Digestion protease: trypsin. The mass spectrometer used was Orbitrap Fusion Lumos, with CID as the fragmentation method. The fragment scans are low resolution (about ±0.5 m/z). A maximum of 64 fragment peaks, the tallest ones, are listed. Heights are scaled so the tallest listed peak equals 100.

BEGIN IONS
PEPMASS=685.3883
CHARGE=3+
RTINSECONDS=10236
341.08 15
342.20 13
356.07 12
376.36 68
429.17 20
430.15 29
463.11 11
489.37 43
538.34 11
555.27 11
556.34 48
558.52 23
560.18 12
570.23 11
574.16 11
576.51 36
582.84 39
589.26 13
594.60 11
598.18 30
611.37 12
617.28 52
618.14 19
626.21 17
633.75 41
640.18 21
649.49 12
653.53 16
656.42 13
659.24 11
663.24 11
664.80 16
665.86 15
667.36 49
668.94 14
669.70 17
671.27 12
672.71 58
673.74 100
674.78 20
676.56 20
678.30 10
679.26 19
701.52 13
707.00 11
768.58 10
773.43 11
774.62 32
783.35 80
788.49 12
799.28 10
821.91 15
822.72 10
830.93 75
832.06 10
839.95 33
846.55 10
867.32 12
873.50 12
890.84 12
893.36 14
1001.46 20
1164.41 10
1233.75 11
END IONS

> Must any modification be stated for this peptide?
Yes. Modification list: a TMT 6/10/11-plex tag on the N-terminus and a TMT 6/10/11-plex tag on K14.

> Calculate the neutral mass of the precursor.
From (m/z − 1.00728) × 3 we get 2053.143 Da.

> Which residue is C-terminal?
Lysine, written K.

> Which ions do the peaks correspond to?
- y_1, 376.36
- y_2, 489.37
- y_3, 576.51
- b_3, 558.52
- b_5, 773.43
- b_7, 1001.46
- b_8 2+, 582.84
- b_12 2+, 783.35
- b_13 2+, 839.95
- b_9-H2O, 1233.75
- b_12-H2O 2+, 774.62
- b_13-H2O 2+, 830.93

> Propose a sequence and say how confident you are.
[TMT6plex]-TINSQLDYSLNSLK[TMT6plex] 99%

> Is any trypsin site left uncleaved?
No missed sites.

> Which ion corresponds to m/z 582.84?
It is b_8 2+ at m/z 582.84: the first 8 residues (TINSQLDY), charge 2+.

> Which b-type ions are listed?
b3, b5, b7, b8, b12 and b13.

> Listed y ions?
y1, y2 and y3.